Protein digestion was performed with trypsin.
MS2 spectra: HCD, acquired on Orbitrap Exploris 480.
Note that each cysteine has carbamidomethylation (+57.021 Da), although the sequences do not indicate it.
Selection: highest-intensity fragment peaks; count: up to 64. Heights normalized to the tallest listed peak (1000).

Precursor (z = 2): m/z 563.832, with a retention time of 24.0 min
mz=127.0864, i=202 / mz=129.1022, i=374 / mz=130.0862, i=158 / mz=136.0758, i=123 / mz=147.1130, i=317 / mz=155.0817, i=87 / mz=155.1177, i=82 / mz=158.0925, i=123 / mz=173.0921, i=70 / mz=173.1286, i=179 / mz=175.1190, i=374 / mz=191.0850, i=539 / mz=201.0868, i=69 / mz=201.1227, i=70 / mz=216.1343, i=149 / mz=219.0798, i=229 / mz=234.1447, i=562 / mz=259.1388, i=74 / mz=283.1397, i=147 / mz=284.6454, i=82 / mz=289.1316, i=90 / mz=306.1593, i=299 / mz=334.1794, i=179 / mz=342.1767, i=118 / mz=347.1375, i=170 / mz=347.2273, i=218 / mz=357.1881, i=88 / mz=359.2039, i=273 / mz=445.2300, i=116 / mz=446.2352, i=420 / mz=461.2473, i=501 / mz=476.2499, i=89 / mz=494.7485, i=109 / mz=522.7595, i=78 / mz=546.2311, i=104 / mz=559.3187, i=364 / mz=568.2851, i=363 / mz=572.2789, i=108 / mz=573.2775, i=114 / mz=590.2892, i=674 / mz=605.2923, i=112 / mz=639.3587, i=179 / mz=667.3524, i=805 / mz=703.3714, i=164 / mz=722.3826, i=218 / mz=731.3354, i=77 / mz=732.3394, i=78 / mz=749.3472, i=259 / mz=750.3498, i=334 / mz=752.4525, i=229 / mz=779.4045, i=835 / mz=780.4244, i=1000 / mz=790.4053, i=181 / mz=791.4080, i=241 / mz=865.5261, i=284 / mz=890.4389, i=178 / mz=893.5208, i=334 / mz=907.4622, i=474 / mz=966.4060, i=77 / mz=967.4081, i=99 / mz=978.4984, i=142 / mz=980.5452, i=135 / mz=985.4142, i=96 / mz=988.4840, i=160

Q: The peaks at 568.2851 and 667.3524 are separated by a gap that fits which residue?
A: It works out to 99.0673, which fits valine (V) (residue mass 99.0684).

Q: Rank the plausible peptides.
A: RAEPNVILSK
How sure: near certain, 99%

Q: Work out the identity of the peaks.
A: 129.1022 [y(1)-H2O] | 130.0862 [y(1)-NH3] | 147.1130 [y(1)] | 216.1343 [y(2)-H2O] | 234.1447 [y(2)] | 284.6454 [b(5)++] | 334.1794 [b(6)++] | 347.2273 [y(3)] | 357.1881 [b(3)] | 568.2851 [b(5)] | 639.3587 [a(6)] | 667.3524 [b(6)] | 865.5261 [a(8)] | 893.5208 [b(8)] | 980.5452 [b(9)]
Further peaks fit a co-eluting peptide: M(+15.99)AQGYLSPSR, charge 2, m/z 563.27; its peaks: 175.1190 [y(1)] | 219.0798 [b(2)] | 347.1375 [b(3)] | 359.2039 [y(3)] | 446.2352 [y(4)] | 559.3187 [y(5)] | 722.3826 [y(6)] | 779.4045 [y(7)] | 907.4622 [y(8)] | 978.4984 [y(9)]